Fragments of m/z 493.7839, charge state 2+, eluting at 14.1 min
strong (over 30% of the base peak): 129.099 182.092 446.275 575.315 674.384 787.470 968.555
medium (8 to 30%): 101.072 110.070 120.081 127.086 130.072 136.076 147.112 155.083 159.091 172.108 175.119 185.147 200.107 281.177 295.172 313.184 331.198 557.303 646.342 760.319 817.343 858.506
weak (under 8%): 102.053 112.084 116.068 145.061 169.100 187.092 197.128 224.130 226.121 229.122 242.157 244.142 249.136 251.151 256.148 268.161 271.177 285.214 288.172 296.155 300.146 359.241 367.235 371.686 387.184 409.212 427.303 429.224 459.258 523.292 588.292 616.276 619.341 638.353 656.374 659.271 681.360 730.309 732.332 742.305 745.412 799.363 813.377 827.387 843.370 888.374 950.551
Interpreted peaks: y1 +R = 175.119; y3 +AI = 359.241; y4 +S = 446.275; y5 +E = 575.315; y6 +V = 674.384; y7 +L = 787.470; y8 +A = 858.506; b3 +QAL = 313.184; y2-17 = 271.177; y5-18 = 557.303; y6-18 = 656.374; b2-18 = 182.092; b5-18 = 523.292; b7-18 = 681.360; a1 = 101.072; a2 = 172.108
Match: QALVESAIR
Conf.: 99%
Monoisotopic mass: 985.5556 Da | Precursor error: -2.4 ppm | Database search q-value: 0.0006 | Precursor neutral mass: 985.553 Da | Order not fixed by the main ion series: A7-I8

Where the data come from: The proteins underwent trypsin digestion.